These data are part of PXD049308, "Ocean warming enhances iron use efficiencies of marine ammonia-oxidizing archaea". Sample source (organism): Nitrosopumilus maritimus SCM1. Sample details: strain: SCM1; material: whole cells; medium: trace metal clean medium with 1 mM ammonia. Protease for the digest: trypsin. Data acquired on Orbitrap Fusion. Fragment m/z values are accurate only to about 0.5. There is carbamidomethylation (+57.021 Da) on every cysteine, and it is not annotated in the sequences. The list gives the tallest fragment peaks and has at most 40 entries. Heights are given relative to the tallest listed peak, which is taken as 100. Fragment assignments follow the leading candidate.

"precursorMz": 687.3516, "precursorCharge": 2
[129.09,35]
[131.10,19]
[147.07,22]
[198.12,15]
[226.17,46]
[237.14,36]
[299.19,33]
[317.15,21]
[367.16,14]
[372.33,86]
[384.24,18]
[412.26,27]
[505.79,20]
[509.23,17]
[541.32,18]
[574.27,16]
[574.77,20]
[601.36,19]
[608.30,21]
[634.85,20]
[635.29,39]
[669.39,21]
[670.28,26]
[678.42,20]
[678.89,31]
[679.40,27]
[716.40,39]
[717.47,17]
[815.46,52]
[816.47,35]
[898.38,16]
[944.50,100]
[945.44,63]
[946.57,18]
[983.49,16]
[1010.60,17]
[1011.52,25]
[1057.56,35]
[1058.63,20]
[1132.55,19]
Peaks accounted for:
m/z 129.09: y1-H2O+
m/z 131.10: a2+
m/z 147.07: y1+
m/z 198.12: b3-H2O+
m/z 299.19: b4-H2O+
m/z 317.15: b4+
m/z 372.33: y3+
m/z 412.26: b5-H2O+
m/z 541.32: b6-H2O+
m/z 601.36: y5+
m/z 608.30: y11++
m/z 678.42: precursor-H2O++
m/z 716.40: y6+
m/z 717.47: y6+ isotope
m/z 815.46: y7+
m/z 944.50: y8+
m/z 945.44: y8+ isotope
m/z 1057.56: y9+
m/z 1058.63: y9+ isotope
Best candidate: GTGTIEVDNDPKK
Reliability: very high
Competing matches: none found
PTMs: none
Molecular formula: C57H96N16O23
Calculated mass: 1372.6834 Da
Error: +3.8 ppm
Bonds covered: 8 of 12
Protein match: Uncharacterized protein (Nmar_0302, A9A414)
Protein positions: 11-23
Taxon: Nitrosopumilus maritimus
Order taken from the database: G1-T2, G3-T4, N9-D10, P11-K12